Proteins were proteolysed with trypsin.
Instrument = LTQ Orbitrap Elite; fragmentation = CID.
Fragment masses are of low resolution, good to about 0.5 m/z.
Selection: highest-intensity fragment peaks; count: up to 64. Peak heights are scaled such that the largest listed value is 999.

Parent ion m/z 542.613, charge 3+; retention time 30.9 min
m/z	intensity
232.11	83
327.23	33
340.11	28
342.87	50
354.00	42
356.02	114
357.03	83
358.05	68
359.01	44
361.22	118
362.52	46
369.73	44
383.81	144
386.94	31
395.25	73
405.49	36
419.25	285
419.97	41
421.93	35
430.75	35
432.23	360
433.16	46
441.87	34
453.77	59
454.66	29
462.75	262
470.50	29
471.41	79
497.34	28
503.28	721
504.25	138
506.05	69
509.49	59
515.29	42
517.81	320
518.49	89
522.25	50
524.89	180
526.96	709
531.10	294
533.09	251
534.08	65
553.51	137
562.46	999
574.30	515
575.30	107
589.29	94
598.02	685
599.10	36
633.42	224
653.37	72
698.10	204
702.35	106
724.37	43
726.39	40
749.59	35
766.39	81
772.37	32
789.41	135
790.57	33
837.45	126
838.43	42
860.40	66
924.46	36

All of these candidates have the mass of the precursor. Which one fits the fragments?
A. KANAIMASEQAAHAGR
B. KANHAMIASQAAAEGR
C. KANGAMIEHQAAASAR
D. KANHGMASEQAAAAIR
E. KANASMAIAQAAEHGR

B. Tally of matched b and y ions: 6 for A, 26 for B, 5 for C, 6 for D and 5 for E.

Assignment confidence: near certain, 99%
Peak assignments: b(11)++ 562.46, y(5) 503.28, b(10)++ 526.96, b(12)++ 598.02, y(6) 574.30, y(4) 432.23, b(10)-H2O++ 517.81, b(8)++ 419.25, b(9)++ 462.75, b(13)++ 633.42, b(14)++ 698.10, b(7)++ 383.81, y(8) 789.41, b(8) 837.45, y(3) 361.22, y(6) iso1 575.30, y(7) 702.35, b(12)-NH3++ or b(12)-H2O++ 589.29, y(2) 232.11, b(7) 766.39, y(8)++ 395.25, b(6) 653.37, y(9) 860.40, b(5) 522.25, b(8) iso1 838.43, b(15)++ 726.39, b(9) 924.46, y(9)++ 430.75, y(8) iso1 790.57, y(8)-NH3 772.37